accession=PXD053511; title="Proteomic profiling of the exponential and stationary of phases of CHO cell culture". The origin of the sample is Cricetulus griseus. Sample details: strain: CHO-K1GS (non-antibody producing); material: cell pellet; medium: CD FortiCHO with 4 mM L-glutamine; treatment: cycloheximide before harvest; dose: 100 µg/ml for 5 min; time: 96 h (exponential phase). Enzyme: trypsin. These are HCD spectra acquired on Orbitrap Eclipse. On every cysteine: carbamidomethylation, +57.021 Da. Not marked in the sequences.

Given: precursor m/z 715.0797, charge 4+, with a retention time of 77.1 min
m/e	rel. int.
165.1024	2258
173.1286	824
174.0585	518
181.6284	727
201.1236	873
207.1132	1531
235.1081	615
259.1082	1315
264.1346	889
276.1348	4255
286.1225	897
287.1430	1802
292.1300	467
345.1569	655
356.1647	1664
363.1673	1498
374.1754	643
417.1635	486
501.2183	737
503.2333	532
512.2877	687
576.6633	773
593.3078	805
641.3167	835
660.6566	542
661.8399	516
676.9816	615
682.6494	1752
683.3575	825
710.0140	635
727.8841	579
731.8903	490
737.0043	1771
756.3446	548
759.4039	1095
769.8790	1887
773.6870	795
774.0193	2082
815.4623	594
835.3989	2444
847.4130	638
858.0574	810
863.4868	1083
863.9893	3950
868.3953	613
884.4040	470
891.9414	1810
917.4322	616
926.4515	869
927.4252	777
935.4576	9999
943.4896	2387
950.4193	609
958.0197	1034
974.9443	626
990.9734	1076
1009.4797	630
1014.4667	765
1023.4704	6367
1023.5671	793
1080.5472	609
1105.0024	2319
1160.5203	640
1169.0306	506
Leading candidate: [Acetyl]-MLSFQYPDVYRDETSVQDYHGHK
Chance of being right: 99%
Modifications: acetylation on the N-terminus; Calculated monoisotopic mass: 2856.2813 Da; Bond coverage: 11 of 22; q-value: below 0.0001; Protein: Prolyl endopeptidase (Prep, A0A9J7FDP9); Residues: 1-23
Peak annotations:
174.0585,b1
287.1430,b2
356.1647,b3-18
374.1754,b3
503.2333,b4-18
641.3167,y5
682.6494,y17^3+
737.0043,y18^3+
756.3446,y6
884.4040,y7
917.4322,y15^2+
974.9443,y16^2+
1014.4667,y17-18^2+
1023.4704,y17^2+
1105.0024,y18^2+
1160.5203,y19-17^2+
1169.0306,y19^2+
Likely also present: FQSLMTDLEHPSPPEAFAK (3+), giving b2 276.1348, b3 363.1673, y7 759.4039, y9 943.4896, y10 1080.5472